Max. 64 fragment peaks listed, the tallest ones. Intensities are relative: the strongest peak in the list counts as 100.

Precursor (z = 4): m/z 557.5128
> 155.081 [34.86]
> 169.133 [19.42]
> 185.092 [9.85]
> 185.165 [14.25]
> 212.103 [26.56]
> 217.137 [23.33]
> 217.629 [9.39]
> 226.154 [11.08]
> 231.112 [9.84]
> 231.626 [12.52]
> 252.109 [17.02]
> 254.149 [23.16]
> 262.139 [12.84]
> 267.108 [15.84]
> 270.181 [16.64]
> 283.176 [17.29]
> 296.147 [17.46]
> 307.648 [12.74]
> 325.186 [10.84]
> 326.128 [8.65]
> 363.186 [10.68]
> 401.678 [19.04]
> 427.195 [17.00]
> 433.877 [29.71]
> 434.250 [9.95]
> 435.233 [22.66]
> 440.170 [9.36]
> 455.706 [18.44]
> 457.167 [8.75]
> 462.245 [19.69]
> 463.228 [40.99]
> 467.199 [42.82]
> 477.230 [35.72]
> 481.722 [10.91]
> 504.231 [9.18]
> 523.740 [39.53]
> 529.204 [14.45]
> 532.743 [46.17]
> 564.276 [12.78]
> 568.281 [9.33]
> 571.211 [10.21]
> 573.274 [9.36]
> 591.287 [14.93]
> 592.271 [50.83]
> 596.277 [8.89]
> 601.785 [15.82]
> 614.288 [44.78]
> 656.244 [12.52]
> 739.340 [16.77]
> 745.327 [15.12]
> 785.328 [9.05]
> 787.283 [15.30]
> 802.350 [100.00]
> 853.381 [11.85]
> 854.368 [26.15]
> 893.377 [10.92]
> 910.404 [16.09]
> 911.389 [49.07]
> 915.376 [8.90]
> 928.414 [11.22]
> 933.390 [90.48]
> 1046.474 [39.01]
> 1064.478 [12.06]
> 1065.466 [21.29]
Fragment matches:
155.081 internal GP
212.103 b2-18
231.626 b4-18^2+
252.109 internal HN
254.149 internal PGV
262.139 y2
267.108 internal HE
270.181 internal GVI
296.147 b5-18^2+
307.648 y5^2+
325.186 b3-18
326.128 internal GMH
363.186 y3
401.678 y7^2+
427.195 b7-18^2+
433.877 y12^3+
440.170 internal GMHN
455.706 b8-18^2+
457.167 internal MGMH
462.245 b4-18
463.228 b4-17
467.199 y8^2+
477.230 y4
504.231 b9-18^2+
523.740 y9^2+
529.204 internal HEFD
532.743 b10-18^2+
573.274 y10^2+
591.287 b11^2+
592.271 b5-17
596.277 y5-18
601.785 y11^2+
614.288 y5
739.340 b6-17
745.327 y6
785.328 y7-17
802.350 y7
853.381 b7-18
854.368 b7-17
910.404 b8-18
911.389 b8-17
915.376 y8-18
928.414 b8
933.390 y8
1046.474 y9
1064.478 b10-18
1065.466 b10-17
Leading candidate: QTIHEFDGPGVIMGMHNTDK (99%)
Mods: none; Formula: C95H147N27O31S2; Matched intensity: 83%; Backbone bonds with an ion: 11 of 19; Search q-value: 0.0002; From protein: Isocitrate dehydrogenase [NADP] (Cthe_0285, A3DC45); Species: Acetivibrio thermocellus; Observed mass: 2226.022 Da; Order not shown by the fragments: Q1-G8, D19-K20

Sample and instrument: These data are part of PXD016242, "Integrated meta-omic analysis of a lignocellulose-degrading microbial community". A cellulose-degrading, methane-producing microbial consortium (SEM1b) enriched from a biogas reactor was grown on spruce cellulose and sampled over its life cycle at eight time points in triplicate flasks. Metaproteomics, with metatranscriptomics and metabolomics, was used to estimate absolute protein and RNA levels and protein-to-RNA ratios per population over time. Conditions of this sample: organism: SEM1b microbial consortium (Ruminiclostridium thermocellum, Coprothermobacter proteolyticus, Methanothermobacter thermautotrophicus and others); material: cells from culture; medium: spruce cellulose medium; time: 18 h. Proteolysis was carried out with trypsin. MS instrument: Q Exactive | fragmentation: HCD.